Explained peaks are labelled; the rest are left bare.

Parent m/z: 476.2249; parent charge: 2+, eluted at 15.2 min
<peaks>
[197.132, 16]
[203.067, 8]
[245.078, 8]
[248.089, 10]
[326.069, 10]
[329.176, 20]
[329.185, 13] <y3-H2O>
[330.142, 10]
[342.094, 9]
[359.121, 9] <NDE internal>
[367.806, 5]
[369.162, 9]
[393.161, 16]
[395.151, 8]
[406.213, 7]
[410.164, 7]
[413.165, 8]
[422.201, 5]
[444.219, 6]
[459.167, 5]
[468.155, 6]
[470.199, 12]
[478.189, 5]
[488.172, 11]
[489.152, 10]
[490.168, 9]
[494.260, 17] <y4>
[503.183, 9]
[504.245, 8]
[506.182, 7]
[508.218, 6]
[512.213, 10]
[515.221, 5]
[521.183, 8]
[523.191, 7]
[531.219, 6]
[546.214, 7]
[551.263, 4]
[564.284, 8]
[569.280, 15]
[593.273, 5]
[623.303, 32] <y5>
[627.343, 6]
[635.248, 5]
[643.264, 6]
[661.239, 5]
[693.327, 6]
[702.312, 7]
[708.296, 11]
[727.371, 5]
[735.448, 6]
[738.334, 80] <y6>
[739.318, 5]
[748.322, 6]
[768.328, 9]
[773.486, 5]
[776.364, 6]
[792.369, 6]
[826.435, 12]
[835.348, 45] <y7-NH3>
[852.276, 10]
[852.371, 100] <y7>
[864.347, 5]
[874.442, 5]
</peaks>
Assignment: VNDEFEAK - high
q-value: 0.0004
Species: Flavobacterium johnsoniae
Neutral mass: 950.435 Da
Order not shown by the fragments: F5-K8

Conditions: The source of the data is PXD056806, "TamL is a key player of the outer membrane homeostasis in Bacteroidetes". The sample was obtained from Flavobacterium johnsoniae. Sample details: medium: CYE medium. Peptides were generated by digestion with trypsin. Note that the instrument was timsTOF Pro.